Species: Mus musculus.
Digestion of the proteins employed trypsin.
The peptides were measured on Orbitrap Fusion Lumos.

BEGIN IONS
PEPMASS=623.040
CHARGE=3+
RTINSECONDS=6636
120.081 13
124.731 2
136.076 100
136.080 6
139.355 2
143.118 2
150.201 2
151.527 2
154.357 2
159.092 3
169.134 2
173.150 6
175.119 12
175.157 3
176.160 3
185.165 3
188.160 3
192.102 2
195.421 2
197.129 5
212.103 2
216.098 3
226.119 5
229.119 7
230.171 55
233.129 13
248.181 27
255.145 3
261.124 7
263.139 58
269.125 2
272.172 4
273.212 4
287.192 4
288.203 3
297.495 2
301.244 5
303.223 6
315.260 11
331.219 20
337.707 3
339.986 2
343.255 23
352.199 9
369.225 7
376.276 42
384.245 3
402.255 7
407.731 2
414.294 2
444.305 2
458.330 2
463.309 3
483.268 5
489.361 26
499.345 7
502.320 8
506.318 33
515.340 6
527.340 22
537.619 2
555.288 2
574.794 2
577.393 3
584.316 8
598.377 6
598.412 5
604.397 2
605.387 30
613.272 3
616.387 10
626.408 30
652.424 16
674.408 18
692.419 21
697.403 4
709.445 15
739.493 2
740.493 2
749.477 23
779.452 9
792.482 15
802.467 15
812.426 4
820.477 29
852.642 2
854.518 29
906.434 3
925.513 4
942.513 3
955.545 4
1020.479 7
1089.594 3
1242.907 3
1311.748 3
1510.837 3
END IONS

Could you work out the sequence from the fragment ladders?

Given a precursor m/z of 623.040 and a charge of 3+, the neutral mass equals 1866.098 Da.

y ions in order from the C-terminus, measured from water plus a proton (19.018):
y1 376.276: +357.258 = K(+229.16)
y2 489.361: +113.085 = L/I
y3 652.424: +163.063 = Y
y4 749.477: +97.053 = P
MH+ - last y ion: 1117.63 = an unresolved gap

For the b series, read from the N-terminus and start from a proton (1.007):
b1 331.219: +330.212 = T with the terminal +229.16
b3 527.340: +196.121 = maybe P + V; order not shown
b4 626.408: +99.068 = V
b5 739.493: +113.085 = L/I
b6 854.518: +115.025 = D

From b 854.518, y 749.477 and the neutral mass: 264.12 = maybe T + Y; order not shown

Partial sequence: (tmt)-T[196.121 Da]VLD[264.12 Da]PYLK(tmt). L stands for leucine or isoleucine, which have the same mass.

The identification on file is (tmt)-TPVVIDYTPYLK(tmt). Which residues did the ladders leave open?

- PV: calculated 196.121, observed 196.121
- YT: calculated 264.111, observed 264.12
The peptide's calculated mass is 1866.091 Da.

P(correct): 99%
Assignments: 136.076 (immonium Y), 230.171 (whole tag), 303.223 (a1), 331.219 (b1), 376.276 (y1), 489.361 (y2), 499.345 (a3), 527.340 (b3), 598.412 (a4), 626.408 (b4), 652.424 (y3), 739.493 (b5), 749.477 (y4), 854.518 (b6)
Further peaks fit a co-eluting peptide: (tmt)-TALTYYLDITNPPR [z=3] - 175.119 (y1), 272.172 (y2), 369.225 (y3), 402.255 (b2), 483.268 (y4), 515.340 (b3), 584.316 (y5), 616.387 (b4), 697.403 (y6), 779.452 (b5), 812.426 (y7), 925.513 (y8), 942.513 (b6)